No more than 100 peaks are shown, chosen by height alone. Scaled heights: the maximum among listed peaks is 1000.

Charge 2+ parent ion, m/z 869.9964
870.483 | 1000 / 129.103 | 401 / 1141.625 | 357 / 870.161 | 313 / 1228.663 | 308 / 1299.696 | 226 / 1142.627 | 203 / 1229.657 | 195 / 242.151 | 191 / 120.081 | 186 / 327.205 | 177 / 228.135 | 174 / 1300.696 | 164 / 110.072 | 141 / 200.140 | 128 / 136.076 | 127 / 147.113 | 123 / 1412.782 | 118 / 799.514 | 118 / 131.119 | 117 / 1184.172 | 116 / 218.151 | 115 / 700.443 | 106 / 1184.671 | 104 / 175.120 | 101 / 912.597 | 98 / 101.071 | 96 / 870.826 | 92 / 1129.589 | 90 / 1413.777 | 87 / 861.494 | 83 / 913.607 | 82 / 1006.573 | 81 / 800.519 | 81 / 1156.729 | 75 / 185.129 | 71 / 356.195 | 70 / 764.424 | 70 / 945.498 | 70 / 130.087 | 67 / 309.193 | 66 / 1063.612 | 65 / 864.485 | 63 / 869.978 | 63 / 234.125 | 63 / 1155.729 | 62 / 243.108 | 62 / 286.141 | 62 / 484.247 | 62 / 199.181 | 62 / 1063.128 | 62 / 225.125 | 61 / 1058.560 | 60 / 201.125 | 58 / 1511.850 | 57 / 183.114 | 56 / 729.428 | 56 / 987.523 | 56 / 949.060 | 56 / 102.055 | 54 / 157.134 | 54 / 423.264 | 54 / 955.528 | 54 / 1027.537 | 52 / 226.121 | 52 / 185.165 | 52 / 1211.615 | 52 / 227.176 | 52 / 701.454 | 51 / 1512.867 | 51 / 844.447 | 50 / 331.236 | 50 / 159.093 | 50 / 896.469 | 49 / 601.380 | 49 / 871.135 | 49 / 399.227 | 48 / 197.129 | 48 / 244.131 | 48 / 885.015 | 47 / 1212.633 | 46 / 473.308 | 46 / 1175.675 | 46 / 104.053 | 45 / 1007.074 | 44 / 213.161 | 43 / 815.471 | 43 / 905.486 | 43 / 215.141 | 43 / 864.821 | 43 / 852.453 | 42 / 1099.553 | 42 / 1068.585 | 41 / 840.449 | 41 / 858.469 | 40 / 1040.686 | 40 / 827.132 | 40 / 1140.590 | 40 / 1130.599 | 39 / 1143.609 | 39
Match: QVVIASPVTDALEAVAR
Confidence: 0.98
Modified residues: none
Chemical formula: C76H131N21O25
Monoisotopic mass: 1737.9625 Da
Share of listed intensity explained: 30%
Bonds covered: 8 of 16
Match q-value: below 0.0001
Protein's organism: Nitratidesulfovibrio vulgaris
Measured neutral mass: 1737.978 Da
Residues the ladder does not order: Q1-V2, P7-V8, T9-D10, A11-A16
Peak annotations: 101.071 a_1, 102.055 imm. E, 175.120 y_1, 200.140 a_2, 228.135 b_2, 242.151 internal AVA, 309.193 b_3-H2O, 327.205 b_3, 423.264 b_4-NH3, 729.428 y_7, 945.498 y_9, 1141.625 y_11, 1142.627 y_11 iso1, 1228.663 y_12, 1229.657 y_12 iso1, 1299.696 y_13, 1300.696 y_13 iso1, 1412.782 y_14, 1413.777 y_14 iso1, 1511.850 y_15

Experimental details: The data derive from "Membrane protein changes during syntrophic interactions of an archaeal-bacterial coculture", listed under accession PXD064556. Species in the dataset: Nitratidesulfovibrio vulgaris str. Hildenborough and Methanococcus maripaludis S2. The sample: material: whole cells; medium: CCMA medium, anaerobic, 37 °C; time: stationary phase. The enzyme used for digestion was trypsin. Acquisition: HCD on Orbitrap Exploris 480.